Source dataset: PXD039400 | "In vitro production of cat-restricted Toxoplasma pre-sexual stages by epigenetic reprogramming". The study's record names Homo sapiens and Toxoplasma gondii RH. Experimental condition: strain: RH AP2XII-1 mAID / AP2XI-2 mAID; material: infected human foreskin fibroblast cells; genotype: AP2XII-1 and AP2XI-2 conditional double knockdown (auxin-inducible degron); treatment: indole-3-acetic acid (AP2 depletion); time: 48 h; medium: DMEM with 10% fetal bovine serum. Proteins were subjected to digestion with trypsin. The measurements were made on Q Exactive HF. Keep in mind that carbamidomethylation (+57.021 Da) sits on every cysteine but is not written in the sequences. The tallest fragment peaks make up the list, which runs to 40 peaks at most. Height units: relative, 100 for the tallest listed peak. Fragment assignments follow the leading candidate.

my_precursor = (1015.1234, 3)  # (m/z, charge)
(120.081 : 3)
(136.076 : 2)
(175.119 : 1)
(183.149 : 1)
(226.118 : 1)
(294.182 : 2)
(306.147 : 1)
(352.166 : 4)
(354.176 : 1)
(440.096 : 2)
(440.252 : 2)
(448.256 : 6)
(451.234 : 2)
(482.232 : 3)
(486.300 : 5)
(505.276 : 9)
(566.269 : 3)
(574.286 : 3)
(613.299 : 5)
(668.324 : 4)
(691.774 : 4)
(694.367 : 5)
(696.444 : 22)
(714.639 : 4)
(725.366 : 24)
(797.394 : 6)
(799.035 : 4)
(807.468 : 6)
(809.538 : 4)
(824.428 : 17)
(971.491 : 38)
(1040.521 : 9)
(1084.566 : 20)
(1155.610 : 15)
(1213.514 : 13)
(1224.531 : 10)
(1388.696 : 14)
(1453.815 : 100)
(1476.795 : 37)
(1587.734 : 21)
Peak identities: 294.182 y(2) +FK | 448.256 y(4) +PG | 505.276 y(5) +G | 725.366 y(7) +GY | 824.428 y(8) +V | 971.491 y(9) +F | 1084.566 y(10) +L | 1155.610 y(11) +A | 120.081 immonium F | 136.076 immonium Y
Proposed peptide: YCGSGFHGSDNVFSNMQALFVGYGPGFK
Match confidence: 90%
Modifications: only the fixed ones
Calculated mass: 3042.3429 Da
Precursor error: +1.8 ppm
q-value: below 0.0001
Precursor neutral mass: 3042.348 Da
Order not shown by the fragments: Y1-Q17, G22-Y23, P25-G26, F27-K28